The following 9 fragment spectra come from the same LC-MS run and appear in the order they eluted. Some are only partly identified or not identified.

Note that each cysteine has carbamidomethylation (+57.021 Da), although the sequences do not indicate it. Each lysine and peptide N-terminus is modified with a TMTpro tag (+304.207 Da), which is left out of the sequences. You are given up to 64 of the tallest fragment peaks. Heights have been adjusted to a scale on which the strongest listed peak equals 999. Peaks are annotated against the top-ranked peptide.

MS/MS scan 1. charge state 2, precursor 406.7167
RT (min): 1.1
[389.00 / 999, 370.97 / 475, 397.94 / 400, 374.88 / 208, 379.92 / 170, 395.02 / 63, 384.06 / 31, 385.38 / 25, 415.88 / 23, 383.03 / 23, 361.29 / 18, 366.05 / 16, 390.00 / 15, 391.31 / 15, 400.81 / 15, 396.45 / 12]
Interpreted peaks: none made
Peptide call: no peptide assigned

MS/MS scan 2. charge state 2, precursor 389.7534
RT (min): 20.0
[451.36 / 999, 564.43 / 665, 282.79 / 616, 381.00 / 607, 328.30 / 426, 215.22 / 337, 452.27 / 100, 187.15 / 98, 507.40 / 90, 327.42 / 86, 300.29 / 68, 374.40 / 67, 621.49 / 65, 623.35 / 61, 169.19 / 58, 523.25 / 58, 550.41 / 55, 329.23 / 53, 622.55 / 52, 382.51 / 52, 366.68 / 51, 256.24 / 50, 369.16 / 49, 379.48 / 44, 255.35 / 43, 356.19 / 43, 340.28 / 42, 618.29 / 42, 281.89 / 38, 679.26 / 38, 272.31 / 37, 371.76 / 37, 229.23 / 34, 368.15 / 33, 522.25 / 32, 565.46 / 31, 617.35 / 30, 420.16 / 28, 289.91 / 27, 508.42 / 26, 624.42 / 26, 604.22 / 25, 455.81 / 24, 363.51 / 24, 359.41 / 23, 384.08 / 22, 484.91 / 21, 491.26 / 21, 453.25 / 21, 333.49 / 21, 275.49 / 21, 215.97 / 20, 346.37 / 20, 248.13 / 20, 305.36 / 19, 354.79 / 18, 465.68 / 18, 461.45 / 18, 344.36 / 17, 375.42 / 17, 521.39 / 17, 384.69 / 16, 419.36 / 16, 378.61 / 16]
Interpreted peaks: none made
Peptide call: unidentified

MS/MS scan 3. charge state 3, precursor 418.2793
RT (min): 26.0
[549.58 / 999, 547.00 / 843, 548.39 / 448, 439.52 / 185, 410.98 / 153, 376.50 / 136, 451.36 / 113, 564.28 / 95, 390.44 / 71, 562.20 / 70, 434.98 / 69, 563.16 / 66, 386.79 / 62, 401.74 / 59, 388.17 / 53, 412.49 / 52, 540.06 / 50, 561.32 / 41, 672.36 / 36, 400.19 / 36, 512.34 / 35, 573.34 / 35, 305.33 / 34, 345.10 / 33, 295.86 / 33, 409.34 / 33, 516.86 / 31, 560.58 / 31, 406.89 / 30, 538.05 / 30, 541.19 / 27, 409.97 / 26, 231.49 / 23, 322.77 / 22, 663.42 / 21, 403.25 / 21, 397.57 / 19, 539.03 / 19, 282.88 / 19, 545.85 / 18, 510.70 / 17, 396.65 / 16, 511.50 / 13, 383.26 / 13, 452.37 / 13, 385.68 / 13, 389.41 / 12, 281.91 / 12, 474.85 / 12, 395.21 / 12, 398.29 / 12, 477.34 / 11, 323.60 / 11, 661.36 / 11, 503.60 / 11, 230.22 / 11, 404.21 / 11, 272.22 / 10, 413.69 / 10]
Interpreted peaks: none made
Peptide call: unassigned

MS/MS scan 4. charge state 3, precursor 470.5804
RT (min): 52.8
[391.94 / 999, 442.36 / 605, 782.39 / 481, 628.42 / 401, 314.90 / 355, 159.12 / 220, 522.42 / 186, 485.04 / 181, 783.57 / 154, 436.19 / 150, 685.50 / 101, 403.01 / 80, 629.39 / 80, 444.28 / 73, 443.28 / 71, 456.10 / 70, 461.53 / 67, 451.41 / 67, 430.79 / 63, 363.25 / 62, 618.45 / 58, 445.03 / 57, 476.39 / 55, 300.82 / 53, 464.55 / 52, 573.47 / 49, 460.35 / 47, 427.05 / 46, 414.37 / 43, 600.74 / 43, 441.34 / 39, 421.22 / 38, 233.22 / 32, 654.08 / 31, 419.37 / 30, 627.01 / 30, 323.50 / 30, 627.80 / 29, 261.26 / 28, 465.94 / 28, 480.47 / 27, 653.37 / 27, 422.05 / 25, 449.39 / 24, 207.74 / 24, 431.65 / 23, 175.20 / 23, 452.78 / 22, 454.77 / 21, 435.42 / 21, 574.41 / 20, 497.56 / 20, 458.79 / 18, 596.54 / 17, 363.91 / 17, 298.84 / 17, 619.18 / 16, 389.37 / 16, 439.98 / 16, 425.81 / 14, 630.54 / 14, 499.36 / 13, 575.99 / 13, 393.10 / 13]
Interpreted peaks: none made
Peptide call: unknown

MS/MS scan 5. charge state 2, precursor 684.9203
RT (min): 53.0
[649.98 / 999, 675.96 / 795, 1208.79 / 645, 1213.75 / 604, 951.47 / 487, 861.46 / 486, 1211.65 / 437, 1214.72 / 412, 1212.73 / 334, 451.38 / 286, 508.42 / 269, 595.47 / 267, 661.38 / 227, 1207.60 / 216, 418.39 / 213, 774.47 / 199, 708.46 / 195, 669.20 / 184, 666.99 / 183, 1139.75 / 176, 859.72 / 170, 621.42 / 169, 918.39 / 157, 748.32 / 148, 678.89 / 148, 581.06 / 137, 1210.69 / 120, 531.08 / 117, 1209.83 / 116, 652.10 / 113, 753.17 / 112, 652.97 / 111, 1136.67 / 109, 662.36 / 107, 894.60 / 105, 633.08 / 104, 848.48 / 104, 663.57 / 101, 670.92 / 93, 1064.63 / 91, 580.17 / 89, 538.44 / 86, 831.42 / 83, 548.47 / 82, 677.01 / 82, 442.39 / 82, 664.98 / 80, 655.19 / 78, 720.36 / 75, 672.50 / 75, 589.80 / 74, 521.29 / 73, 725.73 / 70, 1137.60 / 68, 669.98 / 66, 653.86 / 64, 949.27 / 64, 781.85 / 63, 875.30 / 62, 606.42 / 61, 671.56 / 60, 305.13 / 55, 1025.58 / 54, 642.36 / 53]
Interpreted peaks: y1+ +K at 451.38, y2+ +G at 508.42, y3+ +I at 621.42, y4+ +S at 708.46, y6+ +DQ at 951.47, b1+ +L at 418.39, b3+ +DQ at 661.38, b4+ +S at 748.32, b5+ +I at 861.46, b6+ +G at 918.39, a4+ at 720.36, p-H2O++ at 675.96, b3+ isotope at 662.36
Peptide call: LDQSIGK, 55%; another sequence or form, 45%

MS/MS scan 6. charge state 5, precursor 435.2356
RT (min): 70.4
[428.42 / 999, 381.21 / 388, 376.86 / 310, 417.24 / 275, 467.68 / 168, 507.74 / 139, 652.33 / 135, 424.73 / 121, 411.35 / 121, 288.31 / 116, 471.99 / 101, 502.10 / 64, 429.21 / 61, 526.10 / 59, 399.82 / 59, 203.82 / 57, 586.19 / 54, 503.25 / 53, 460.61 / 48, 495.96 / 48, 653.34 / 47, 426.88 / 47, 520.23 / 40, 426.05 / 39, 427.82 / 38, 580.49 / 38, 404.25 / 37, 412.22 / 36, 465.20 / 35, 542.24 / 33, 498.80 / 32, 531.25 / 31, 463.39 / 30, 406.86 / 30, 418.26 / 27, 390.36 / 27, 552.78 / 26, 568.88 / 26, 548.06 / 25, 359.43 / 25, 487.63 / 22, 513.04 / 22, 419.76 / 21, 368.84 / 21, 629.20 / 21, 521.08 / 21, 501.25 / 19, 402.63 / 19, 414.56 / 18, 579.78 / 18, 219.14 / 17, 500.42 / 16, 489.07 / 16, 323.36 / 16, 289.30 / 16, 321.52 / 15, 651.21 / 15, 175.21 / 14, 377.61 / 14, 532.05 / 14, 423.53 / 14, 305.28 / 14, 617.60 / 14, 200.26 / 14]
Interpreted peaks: none made
Peptide call: none found

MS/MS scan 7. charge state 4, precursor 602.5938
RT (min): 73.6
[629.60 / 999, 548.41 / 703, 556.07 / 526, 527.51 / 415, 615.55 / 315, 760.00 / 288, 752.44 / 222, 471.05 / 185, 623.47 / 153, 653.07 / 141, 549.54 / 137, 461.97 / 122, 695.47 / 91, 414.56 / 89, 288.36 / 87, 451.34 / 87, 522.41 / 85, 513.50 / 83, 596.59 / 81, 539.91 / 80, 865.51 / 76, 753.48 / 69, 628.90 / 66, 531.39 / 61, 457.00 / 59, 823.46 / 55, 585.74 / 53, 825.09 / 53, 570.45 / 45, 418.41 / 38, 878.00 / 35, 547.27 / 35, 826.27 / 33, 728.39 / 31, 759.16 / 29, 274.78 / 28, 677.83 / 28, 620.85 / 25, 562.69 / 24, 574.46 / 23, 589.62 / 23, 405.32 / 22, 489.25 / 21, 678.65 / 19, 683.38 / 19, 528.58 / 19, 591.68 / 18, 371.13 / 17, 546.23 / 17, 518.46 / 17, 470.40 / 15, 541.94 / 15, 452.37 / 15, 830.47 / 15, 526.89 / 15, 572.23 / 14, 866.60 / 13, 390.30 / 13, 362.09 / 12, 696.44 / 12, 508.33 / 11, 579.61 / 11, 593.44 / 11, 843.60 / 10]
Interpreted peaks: none made
Peptide call: no peptide assigned

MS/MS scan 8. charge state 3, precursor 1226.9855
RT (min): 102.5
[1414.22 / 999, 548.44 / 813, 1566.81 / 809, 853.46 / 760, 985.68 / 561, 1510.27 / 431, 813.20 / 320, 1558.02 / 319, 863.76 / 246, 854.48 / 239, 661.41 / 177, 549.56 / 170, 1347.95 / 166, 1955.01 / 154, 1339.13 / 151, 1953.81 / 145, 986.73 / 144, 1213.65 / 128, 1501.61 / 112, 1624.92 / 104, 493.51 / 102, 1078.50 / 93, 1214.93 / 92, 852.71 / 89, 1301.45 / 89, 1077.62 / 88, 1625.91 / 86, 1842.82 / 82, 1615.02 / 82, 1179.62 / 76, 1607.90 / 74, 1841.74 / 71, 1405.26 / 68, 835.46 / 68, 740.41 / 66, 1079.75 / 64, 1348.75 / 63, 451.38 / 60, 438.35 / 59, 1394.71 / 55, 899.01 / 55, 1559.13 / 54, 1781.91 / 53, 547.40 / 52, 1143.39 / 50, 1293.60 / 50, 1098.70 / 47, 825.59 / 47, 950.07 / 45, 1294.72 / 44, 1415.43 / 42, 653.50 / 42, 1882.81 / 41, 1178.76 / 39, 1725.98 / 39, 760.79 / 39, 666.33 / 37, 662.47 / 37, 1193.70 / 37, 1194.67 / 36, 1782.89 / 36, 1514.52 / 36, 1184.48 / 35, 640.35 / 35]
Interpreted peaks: y1+ +K at 451.38, y2+ +P at 548.44, y3+ +I at 661.41, y6+ +PQV at 985.68, y6++ at 493.51, y7+ +L at 1098.70, y8+ +D at 1213.65, y12+ at 1624.92, y12++ at 813.20, y13+ +T at 1725.98, y13++ at 863.76, y14++ +A at 899.01, y19++ at 1143.39, y20++ +T at 1193.70, y22++ +SQ at 1301.45, y24++ +PQ at 1414.22, b3+ +FSN at 653.50, b4+ +S at 740.41, b5+ +I at 853.46, b7+ +PQ at 1078.50, b9+ +SQ at 1293.60, b10+ +T at 1394.71, b14+ at 1781.91, b15+ +T at 1882.81, b16+ +A at 1953.81, b23++ at 1347.95, b28++ at 1615.02, y12-NH3+ at 1607.90, b5-H2O+ at 835.46, b23-H2O++ or b23-NH3++ at 1339.13, y2+ isotope at 549.56, y3+ isotope at 662.47, b5+ isotope at 854.48, y6+ isotope at 986.73, y12+ isotope at 1625.91, b14+ isotope at 1782.89
Peptide call: FSNSIPQSQTGNSETATPTNVDLPQVIPK, 99%
Modified residues: only the fixed ones
Explained intensity: 67%
Protein's organism: Homo sapiens

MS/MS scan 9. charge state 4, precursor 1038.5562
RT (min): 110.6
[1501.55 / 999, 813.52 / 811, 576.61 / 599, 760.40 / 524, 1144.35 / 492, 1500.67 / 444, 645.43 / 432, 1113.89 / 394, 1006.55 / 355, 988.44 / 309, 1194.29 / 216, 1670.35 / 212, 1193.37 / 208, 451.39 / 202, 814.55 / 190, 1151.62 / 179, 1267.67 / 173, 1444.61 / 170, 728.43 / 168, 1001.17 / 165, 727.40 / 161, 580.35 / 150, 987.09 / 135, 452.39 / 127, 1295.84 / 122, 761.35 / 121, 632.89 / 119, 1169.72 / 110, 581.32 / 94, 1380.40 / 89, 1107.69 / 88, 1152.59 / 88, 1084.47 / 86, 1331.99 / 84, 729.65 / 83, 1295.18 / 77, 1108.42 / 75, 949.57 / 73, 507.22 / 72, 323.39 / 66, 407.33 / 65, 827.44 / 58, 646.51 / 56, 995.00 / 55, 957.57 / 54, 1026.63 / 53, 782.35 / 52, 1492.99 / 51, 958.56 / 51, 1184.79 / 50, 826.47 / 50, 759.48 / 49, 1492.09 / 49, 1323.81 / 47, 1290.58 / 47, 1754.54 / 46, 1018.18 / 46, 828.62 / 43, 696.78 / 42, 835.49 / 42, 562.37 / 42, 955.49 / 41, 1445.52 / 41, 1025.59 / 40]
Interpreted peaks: y1+ +K at 451.39, y3+ +PP at 645.43, y3++ at 323.39, y5+ +PA at 813.52, y5++ at 407.33, y8+ +PQL at 1151.62, y8++ at 576.61, y9++ +I at 632.89, b3+ +AGE at 562.37, b5+ +VV at 760.40, b8+ +PPA at 1025.59, b15++ at 987.09, b20++ at 1295.18, b21++ +G at 1323.81, b22++ +L at 1380.40, b23++ +Q at 1444.61, b24++ +I at 1500.67, b27++ +PQL at 1670.35, b17-H2O++ at 1107.69, y3+ isotope at 646.51, b5+ isotope at 761.35, y5+ isotope at 814.55, y8+ isotope at 1152.59
Peptide call: AGEVVPPAMYQFSQYVCQQTGLQIPQLPAPPK, 90%
Modified residues: only the fixed ones
Explained intensity: 46%
Protein's organism: Homo sapiens

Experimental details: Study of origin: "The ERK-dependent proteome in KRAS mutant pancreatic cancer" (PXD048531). The biological source of the sample is Homo sapiens. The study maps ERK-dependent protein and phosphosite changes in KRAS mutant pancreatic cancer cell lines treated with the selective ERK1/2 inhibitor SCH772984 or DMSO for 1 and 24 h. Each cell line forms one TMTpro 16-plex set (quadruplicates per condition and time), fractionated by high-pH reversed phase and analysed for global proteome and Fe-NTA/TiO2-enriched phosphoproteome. Urea lysis, reduction/alkylation, LysC/trypsin digestion, TMTpro 16-plex labelling, high-pH RP fractionation (24 proteome fractions; Fe-NTA then TiO2 phosphoenrichment), nanoLC C18 120 min on Orbitrap Fusion Lumos, SPS-MS3 for proteome, HCD MS2 for phosphoproteome. Sample conditions: material: cultured cells; health: pancreatic ductal adenocarcinoma (KRAS mutant); extract: total peptides (global proteome); multiplexed conditions: SCH772984 1 uM vs vehicle (DMSO), 1 h and 24 h; fraction: 8. The proteins were cleaved with trypsin. These are CID spectra acquired on Orbitrap Fusion Lumos. Fragments were measured at unit resolution, so match them within 0.5 m/z.